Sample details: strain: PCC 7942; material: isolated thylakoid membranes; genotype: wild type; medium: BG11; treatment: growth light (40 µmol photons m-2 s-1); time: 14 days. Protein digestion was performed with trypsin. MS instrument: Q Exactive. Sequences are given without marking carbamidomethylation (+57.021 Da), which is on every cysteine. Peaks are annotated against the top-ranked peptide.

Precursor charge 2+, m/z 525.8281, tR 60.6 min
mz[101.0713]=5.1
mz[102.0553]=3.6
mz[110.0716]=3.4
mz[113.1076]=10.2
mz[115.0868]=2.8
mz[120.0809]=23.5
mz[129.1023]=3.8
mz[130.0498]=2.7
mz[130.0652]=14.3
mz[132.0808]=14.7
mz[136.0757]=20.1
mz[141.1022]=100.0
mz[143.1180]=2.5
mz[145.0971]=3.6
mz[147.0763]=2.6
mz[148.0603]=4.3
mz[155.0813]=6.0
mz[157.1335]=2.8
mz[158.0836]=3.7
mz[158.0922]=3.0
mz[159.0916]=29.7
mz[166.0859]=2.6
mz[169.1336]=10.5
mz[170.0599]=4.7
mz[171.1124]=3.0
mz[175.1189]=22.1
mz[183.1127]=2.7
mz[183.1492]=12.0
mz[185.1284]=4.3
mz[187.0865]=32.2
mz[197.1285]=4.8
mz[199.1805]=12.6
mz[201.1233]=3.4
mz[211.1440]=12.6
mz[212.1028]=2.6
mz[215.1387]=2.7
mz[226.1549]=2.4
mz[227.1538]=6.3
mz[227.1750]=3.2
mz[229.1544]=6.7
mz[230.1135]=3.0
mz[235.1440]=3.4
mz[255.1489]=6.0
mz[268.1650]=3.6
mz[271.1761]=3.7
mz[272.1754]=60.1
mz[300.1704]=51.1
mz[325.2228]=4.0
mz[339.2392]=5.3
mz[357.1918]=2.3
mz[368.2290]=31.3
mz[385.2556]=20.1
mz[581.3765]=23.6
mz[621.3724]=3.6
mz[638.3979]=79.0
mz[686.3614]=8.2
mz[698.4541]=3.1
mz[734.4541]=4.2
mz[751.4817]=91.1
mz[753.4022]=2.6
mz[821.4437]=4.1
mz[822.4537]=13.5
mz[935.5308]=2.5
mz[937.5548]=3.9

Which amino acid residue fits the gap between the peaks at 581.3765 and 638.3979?
The step is 57.0214; glycine (G) has residue mass 57.0215 and matches it.

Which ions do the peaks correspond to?
175.1189 [y1 +R], 385.2556 [y3 +PI], 581.3765 [y5 +PV], 638.3979 [y6 +G], 751.4817 [y7 +L], 937.5548 [y8 +W], 300.1704 [b2 +LW], 158.0922 [y1-NH3], 271.1761 [y2-NH3], 368.2290 [y3-NH3], 621.3724 [y6-NH3], 734.4541 [y7-NH3], 272.1754 [a2], 143.1180 [LG-CO internal], 155.0813 [GP internal], 169.1336 [PV-CO internal], 171.1124 [LG internal], 183.1492 [PI-CO internal], 197.1285 [PV internal], 211.1440 [PI internal], 268.1650 [LGP internal], 357.1918 [WLG internal], 159.0916 [imm W]

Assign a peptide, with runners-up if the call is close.
- LWLGPVPIR | 0.99

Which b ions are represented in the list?
b2.

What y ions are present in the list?
y1, y3, y5, y6, y7 and y8.

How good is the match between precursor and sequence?
The calculated m/z comes out at 525.8266, for an error of +2.9 ppm.